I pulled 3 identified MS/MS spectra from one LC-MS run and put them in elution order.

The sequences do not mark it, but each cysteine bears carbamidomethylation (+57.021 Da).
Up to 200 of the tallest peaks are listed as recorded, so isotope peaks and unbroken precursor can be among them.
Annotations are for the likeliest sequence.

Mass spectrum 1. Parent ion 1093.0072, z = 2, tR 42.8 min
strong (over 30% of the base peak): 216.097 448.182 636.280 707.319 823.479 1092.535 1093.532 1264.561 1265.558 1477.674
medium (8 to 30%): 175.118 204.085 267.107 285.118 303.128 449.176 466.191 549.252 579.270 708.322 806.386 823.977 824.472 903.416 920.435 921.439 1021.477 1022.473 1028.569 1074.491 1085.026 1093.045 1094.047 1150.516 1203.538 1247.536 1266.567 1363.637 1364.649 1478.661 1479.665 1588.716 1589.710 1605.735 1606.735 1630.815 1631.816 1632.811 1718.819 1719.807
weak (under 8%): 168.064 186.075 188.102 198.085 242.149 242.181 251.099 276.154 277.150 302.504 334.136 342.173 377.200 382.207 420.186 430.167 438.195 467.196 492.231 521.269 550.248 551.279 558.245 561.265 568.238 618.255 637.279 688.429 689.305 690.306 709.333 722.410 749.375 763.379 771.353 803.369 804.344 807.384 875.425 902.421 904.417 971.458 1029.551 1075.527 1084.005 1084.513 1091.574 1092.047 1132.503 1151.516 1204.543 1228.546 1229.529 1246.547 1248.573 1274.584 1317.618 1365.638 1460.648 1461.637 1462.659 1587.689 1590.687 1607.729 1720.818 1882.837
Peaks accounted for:
y2 276.154
y3 377.200
y4 492.231
y5 549.252
y6 636.280
y7 707.319
y8 806.386
y10 1021.477
y11 1150.516
y13 1363.637
y15 1605.735
y15 2+ 803.369
y16 1718.819
b2 216.097
b3 303.128
b4 466.191
b5 579.270
b8 920.435
b11 1264.561
b13 1477.674
y7-H2O 689.305
y11-H2O 1132.503
y15-H2O 1587.689
y15-NH3 1588.716
b2-H2O 198.085
b3-H2O 285.118
b4-H2O 448.182
b5-H2O 561.265
b7-NH3 804.344
b8-H2O 902.421
b8-NH3 903.416
b11-H2O 1246.547
b11-NH3 1247.536
b13-NH3 1460.648
a2 188.102
a4 438.195
a5 551.279
prec-NH3 2+ 1084.005
IQ internal 242.149
SY internal 251.099
QNV internal 342.173
b4 iso1 467.196
y6 iso1 637.279
y7-H2O iso1 690.306
y7 iso1 708.322
y8 iso1 807.384
b8-NH3 iso1 904.417
b8 iso1 921.439
y10 iso1 1022.473
prec-NH3 2+ iso1 1084.513
y11 iso1 1151.516
b11 iso1 1265.558
b11 iso2 1266.567
y13 iso1 1364.649
y15-NH3 iso1 1589.710
y15 iso1 1606.735
y15 iso2 1607.729
Candidates:
  NTSYIQNVNETNVASGDTEK via the M+1 peak (99%)
Modifications: none
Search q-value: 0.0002

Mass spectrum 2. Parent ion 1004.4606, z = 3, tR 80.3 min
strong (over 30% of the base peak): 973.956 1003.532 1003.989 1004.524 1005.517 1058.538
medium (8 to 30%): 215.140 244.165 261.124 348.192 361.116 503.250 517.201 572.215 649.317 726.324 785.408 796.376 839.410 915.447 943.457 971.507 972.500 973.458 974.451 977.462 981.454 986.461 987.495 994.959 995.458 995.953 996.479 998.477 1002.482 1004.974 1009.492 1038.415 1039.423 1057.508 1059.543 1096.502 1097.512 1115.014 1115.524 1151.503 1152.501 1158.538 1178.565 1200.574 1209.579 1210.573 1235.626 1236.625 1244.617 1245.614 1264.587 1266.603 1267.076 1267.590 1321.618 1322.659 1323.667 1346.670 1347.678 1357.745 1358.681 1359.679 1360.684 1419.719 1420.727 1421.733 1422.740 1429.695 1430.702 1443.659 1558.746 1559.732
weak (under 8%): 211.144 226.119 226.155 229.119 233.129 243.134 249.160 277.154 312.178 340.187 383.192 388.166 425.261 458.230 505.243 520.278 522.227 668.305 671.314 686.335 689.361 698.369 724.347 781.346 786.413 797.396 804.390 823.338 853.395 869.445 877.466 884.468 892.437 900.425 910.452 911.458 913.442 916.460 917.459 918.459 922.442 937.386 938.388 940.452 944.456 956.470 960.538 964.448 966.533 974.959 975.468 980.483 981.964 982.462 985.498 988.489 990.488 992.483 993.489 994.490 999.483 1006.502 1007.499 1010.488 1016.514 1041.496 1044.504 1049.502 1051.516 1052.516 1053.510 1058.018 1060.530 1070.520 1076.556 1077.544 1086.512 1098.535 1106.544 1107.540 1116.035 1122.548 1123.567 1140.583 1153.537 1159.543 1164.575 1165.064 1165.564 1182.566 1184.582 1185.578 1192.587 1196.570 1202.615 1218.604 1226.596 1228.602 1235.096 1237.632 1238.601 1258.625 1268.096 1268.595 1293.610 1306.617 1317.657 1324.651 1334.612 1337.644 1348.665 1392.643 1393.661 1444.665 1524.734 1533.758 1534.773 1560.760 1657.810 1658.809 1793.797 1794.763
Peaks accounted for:
y2 312.178
y3 425.261
y5 698.369
y6 785.408
y7 884.468
y8 971.507
y9 1058.538
y10 1244.617
y11 1358.681
y12 1429.695
y13 1558.746
y14 1657.810
y19 2+ 1057.508
y20 2+ 1115.014
y10-H2O 1226.596
y11-NH3 2+ 671.314
y24-H2O 2+ 1321.618
b5-H2O 517.201
y6 iso1 786.413
y19 2+ iso1 1058.018
y9 iso1 1059.543
y20 2+ iso1 1115.524
y20 2+ iso2 1116.035
y10 iso1 1245.614
y11 iso1 1359.679
y11 iso2 1360.684
y12 iso1 1430.702
y14 iso1 1658.809
Candidates:
  EGYQGM(+15.99)VDGGDNIVEANWSSVSCIIHR via the M+2 peak (95%)
Modifications: oxidation on M6
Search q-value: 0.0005
Protein match: ATP-dependent 6-phosphofructokinase (100115310, A0A7M7HAR5)

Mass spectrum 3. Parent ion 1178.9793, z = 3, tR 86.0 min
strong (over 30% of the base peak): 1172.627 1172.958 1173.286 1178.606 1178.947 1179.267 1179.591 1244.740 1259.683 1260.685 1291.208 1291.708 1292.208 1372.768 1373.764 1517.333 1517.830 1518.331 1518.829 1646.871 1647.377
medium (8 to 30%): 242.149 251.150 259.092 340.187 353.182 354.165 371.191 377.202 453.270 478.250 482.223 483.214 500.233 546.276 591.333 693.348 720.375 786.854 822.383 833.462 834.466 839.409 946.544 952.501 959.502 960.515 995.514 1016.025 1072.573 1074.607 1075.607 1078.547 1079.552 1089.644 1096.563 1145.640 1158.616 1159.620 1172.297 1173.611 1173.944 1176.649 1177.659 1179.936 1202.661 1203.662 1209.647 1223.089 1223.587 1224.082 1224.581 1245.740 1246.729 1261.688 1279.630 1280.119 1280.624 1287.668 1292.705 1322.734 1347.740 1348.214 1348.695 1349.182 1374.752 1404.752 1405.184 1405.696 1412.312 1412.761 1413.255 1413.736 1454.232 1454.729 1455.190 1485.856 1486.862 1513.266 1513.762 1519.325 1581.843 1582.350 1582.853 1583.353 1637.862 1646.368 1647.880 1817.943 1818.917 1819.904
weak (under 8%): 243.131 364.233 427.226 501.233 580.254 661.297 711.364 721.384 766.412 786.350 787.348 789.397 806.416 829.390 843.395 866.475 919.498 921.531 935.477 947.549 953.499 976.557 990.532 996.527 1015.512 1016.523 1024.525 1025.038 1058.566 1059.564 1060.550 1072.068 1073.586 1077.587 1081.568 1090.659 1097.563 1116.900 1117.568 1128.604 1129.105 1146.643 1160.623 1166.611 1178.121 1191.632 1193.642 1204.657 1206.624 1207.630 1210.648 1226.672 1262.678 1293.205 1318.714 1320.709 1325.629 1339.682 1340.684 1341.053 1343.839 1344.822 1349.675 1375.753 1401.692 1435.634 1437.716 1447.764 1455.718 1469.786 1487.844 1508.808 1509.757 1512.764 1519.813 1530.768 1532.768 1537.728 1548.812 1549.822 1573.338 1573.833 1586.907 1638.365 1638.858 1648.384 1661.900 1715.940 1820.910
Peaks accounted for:
y3 377.202
y4 478.250
y5 591.333
y6 720.375
y7 833.462
y8 946.544
y9 1074.607
y10 1145.640
y11 1202.661
y12 1259.683
y13 1372.768
y14 1485.856
y15 1586.907
y16 1715.940
y24 2+ 1291.208
y25 2+ 1347.740
y28 2+ 1517.333
y29 2+ 1581.843
y30 2+ 1646.368
b2 242.149
b3 371.191
b4 500.233
b7 839.409
b8 952.501
b16 1817.943
b18 2+ 1024.525
y10-NH3 1128.604
y28-NH3 2+ 1508.808
y29-NH3 2+ 1573.338
y30-NH3 2+ 1637.862
b3-H2O 353.182
b3-NH3 354.165
b4-H2O 482.223
b4-NH3 483.214
b5-NH3 580.254
b6-NH3 693.348
b7-NH3 822.383
b8-NH3 935.477
b18-H2O 2+ 1015.512
b18-NH3 2+ 1016.025
b19-H2O 2+ 1072.068
prec-H2O 3+ 1172.297
IE internal 243.131
EE internal 259.092
EPI internal 340.187
PIEL internal 453.270
b4 iso1 501.233
y6 iso1 721.384
y7 iso1 834.466
y8 iso1 947.549
b8 iso1 953.499
b18-NH3 2+ iso1 1016.523
b19-H2O 2+ iso1 1072.573
y9 iso1 1075.607
y10 iso1 1146.643
prec-H2O 3+ iso1 1172.627
prec-H2O 3+ iso2 1172.958
prec-H2O 3+ iso3 1173.286
y11 iso1 1203.662
y11 iso2 1204.657
y12 iso1 1260.685
y12 iso2 1261.688
y24 2+ iso1 1291.708
y24 2+ iso2 1292.208
y24 2+ iso3 1292.705
y13 iso1 1373.764
y14 iso1 1486.862
y28 2+ iso1 1517.830
y28 2+ iso2 1518.331
y28 2+ iso3 1518.829
y29-NH3 2+ iso1 1573.833
y29 2+ iso1 1582.350
y29 2+ iso2 1582.853
y29 2+ iso3 1583.353
y30-NH3 2+ iso1 1638.365
y30-NH3 2+ iso2 1638.858
y30 2+ iso1 1646.871
y30 2+ iso2 1647.377
y30 2+ iso3 1647.880
Candidates:
  QIEEPIELPVRPLSTDETILGGAQIIELTTEK via the M+2 peak (99%)
Modifications: none
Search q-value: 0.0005

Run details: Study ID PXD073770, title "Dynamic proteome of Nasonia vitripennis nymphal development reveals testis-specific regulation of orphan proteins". Origin (species): Nasonia vitripennis. The digesting enzyme was trypsin. These spectra were measured on Q Exactive HF.